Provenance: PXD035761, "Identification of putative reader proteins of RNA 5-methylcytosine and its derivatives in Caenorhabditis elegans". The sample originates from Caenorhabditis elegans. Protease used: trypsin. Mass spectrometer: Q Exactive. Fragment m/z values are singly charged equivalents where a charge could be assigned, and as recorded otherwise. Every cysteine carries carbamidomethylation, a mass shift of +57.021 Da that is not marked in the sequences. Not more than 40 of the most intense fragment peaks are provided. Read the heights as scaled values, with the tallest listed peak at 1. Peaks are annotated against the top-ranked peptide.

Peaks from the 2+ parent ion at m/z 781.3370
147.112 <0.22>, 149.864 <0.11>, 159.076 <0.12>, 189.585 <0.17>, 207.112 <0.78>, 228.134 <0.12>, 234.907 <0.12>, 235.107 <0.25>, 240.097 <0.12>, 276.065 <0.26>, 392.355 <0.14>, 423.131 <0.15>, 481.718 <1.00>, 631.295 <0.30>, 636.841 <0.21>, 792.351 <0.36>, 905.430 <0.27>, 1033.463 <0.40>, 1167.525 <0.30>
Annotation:
* 207.112 = a2
* 792.351 = y6
* 1167.525 = y9
* 905.430 = y7
* 276.065 = internal CD
* 235.107 = b2
* 147.112 = y1
* 423.131 = internal FCD
Leading candidate: SFCDFICDQIEK
Match confidence: highly likely, 90%
PTMs: only the fixed ones
Theoretical neutral mass: 1560.6589 Da
Protein match: RRM domain-containing protein (rbm-25, H2L2D0)
Measured neutral mass: 1560.659 Da
Residues whose order the peaks leave open: S1-F2, D4-F5, C7-E11